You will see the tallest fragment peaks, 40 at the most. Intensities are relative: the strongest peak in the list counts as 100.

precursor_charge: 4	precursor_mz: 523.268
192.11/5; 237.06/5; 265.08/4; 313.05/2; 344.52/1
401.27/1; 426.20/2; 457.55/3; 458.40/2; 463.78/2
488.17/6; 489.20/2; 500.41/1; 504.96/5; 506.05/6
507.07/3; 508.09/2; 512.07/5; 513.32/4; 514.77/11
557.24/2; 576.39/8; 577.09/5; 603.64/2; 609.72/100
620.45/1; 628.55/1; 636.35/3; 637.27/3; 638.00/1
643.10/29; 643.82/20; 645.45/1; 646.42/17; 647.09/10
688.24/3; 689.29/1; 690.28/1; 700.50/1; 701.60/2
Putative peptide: YTVNNVKDLELLMMHNR
Match probability: 99%
Competing matches: -
Calculated mass: 2089.0449 Da
Matched intensity: 54%
Bond coverage: 5 of 16
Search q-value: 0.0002
Protein: Uncharacterized protein (CHLRE_06g289550v5, A8J2G4)
Protein's organism: Chlamydomonas reinhardtii
Precursor neutral mass: 2089.043 Da
Order not fixed by the main ion series: N4-L12, M14-R17
Peaks accounted for:
192.11/5 unassigned; 237.06/5 a2; 265.08/4 b2; 313.05/2 unassigned; 344.52/1 unassigned
401.27/1 unassigned; 426.20/2 unassigned; 457.55/3 unassigned; 458.40/2 unassigned; 463.78/2 unassigned
488.17/6 unassigned; 489.20/2 unassigned; 500.41/1 unassigned; 504.96/5 unassigned; 506.05/6 unassigned
507.07/3 unassigned; 508.09/2 unassigned; 512.07/5 unassigned; 513.32/4 unassigned; 514.77/11 unassigned
557.24/2 y4; 576.39/8 y14+++; 577.09/5 unassigned; 603.64/2 unassigned; 609.72/100 y15+++
620.45/1 unassigned; 628.55/1 unassigned; 636.35/3 unassigned; 637.27/3 unassigned; 638.00/1 unassigned
643.10/29 y16+++; 643.82/20 unassigned; 645.45/1 unassigned; 646.42/17 unassigned; 647.09/10 unassigned
688.24/3 y5; 689.29/1 y5 iso1; 690.28/1 unassigned; 700.50/1 unassigned; 701.60/2 unassigned

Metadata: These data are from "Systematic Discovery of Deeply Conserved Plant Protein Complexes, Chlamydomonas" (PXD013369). Derived from Chlamydomonas reinhardtii. Experimental condition: run type: fraction series; strain: UTEX 2337 (cell wall-less); material: whole cells; extract: nuclear extract (CelLytic PN kit); method: size exclusion fractionation (BioSep-SEC-s4000), Orbitrap Fusion; fraction: 14. Peptides were produced with trypsin as the protease. Fragment tolerance: 0.5 m/z.